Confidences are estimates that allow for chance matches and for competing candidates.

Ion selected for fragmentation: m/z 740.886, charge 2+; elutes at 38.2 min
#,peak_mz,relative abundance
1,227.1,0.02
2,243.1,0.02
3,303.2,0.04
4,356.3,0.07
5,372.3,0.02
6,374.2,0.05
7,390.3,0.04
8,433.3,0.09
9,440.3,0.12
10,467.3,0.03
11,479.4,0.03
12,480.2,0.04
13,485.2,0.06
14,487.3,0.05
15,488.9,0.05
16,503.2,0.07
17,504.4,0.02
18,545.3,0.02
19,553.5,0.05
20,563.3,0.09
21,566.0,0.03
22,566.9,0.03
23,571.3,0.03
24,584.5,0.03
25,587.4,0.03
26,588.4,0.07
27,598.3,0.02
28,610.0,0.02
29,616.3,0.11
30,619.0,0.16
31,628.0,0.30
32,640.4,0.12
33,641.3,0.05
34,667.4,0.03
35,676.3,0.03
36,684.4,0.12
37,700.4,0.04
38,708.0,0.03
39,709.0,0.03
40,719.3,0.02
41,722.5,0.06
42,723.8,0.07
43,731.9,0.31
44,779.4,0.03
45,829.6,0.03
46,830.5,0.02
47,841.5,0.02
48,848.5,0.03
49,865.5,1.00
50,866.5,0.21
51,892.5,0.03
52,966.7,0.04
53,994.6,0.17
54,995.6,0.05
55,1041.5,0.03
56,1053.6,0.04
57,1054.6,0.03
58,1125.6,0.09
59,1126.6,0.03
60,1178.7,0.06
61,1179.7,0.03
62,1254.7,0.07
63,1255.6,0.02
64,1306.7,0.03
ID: ILEMEPQSLHQR [0.99]
Molecular formula: C63H105N19O20S | Monoisotopic mass: 1479.7504 Da | Matched intensity: 76% | Cleavages seen: 10 of 11 | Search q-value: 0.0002 | Source protein: Fructose-1,6-bisphosphatase class 1 (fbp, A0A1E7YKW4) | Order taken from the database: P6-Q7
Peak identities: {"303.2": "y2", "440.3": "y3", "553.5": "y4", "640.4": "y5", "865.5": "y7", "433.3": "y7(2+)", "994.6": "y8", "1125.6": "y9", "563.3": "y9(2+)", "1254.7": "y10", "628.0": "y10(2+)", "684.4": "y11(2+)", "227.1": "b2", "356.3": "b3", "487.3": "b4", "616.3": "b5", "841.5": "b7", "1041.5": "b9", "1178.7": "b10", "1306.7": "b11", "848.5": "y7-NH3", "619.0": "y10-H2O(2+)", "598.3": "b5-H2O", "588.4": "a5", "731.9": "precursor-H2O(2+)", "641.3": "y5 M+1", "866.5": "y7 M+1", "995.6": "y8 M+1", "1126.6": "y9 M+1", "1179.7": "b10 M+1", "1255.6": "y10 M+1"}

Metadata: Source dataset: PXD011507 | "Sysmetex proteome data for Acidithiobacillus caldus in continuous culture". The biological material was derived from Acidithiobacillus caldus. Sample conditions: strain: DSM 8584; genome: GCF_000175575.2; setting: axenic continuous culture, 38 °C; medium: Mackintosh basal salt medium with 5 mM potassium tetrathionate, pH 2.0. Proteolytic enzyme: trypsin. For these measurements the instrument was LTQ Orbitrap Elite and fragmentation was done by CID. Fragment tolerance: 0.5 m/z.